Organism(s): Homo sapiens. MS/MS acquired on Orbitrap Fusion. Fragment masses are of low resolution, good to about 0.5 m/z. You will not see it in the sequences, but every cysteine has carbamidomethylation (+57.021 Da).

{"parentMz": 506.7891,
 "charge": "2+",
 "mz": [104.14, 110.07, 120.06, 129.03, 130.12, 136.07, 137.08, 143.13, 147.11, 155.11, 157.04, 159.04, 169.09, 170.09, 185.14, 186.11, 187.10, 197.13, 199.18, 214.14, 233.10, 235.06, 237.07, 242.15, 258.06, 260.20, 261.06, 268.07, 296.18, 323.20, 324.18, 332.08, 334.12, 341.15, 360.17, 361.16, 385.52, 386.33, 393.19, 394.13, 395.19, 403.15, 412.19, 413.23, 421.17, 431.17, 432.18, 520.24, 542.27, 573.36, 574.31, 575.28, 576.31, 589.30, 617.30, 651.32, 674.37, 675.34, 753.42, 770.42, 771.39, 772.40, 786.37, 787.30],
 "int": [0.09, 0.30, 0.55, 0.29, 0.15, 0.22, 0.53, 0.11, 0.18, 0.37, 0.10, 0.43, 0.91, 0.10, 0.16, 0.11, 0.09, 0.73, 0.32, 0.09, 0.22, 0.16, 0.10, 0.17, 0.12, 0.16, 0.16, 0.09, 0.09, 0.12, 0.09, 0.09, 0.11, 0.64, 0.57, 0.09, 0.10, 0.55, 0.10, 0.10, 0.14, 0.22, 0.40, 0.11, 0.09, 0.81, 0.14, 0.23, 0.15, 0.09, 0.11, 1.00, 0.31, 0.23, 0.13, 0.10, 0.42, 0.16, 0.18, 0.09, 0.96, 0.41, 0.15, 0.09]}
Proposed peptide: AGIPVYAWK[+8.0142]
Certainty: 0.99
PTMs: a heavy SILAC label on K9 | Calculated mass: 1011.5633 Da | Mass error: +0.3 ppm | Explained intensity: 45% | Backbone bonds with an ion: 7 of 8 | Protein match: Adenosylhomocysteinase (AHCY, P23526) | Protein positions: 95-103 | Organism: Homo sapiens | Precursor neutral mass: 1011.564 Da
Interpreted peaks: [(129.03, "b2"), (136.07, "imm Y"), (137.08, "y1-H2O"), (155.11, "y1"), (159.04, "imm W"), (214.14, "a3"), (242.15, "b3"), (323.20, "y2-H2O"), (341.15, "y2"), (386.33, "y6 2+"), (395.19, "y3-NH3"), (412.19, "y3"), (413.23, "y3 M+1"), (575.28, "y4"), (576.31, "y4 M+1"), (674.37, "y5"), (675.34, "y5 M+1"), (771.39, "y6"), (772.40, "y6 M+1")]